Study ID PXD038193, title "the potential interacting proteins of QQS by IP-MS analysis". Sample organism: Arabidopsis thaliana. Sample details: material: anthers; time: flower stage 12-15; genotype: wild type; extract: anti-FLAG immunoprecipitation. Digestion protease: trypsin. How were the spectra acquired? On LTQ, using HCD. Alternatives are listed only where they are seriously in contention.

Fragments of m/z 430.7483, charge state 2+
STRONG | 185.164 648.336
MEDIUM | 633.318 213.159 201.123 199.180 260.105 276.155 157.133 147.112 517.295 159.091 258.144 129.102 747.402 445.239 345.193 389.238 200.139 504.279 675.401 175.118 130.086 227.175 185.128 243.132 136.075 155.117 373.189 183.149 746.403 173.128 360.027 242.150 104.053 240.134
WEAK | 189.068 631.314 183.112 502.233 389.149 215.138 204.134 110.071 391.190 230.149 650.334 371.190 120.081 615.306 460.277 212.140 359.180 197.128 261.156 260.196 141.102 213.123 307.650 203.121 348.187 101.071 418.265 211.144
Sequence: LVMGAIEK, probability 0.99
Mods: none
Bond coverage: 7 of 7
Measured neutral mass: 859.482 Da
Specificity: one end was not made by the enzyme
Peak identities: 185.164 = a2, 648.336 = y6, 213.159 = b2, 260.105 = internal-MGA, 276.155 = y2, 157.133 = internal-AI-CO, 147.112 = y1, 517.295 = y5, 258.144 = y2-H2O, 129.102 = y1-H2O, 747.402 = y7, 389.238 = y3, 130.086 = y1-NH3, 185.128 = internal-AI, 243.132 = internal-IE, 373.189 = internal-MGAI, 242.150 = internal-GAI, 104.053 = immonium M, 189.068 = internal-MG, 631.314 = y6-NH3, 215.138 = internal-IE-CO, 371.190 = internal-GAIE, 460.277 = y4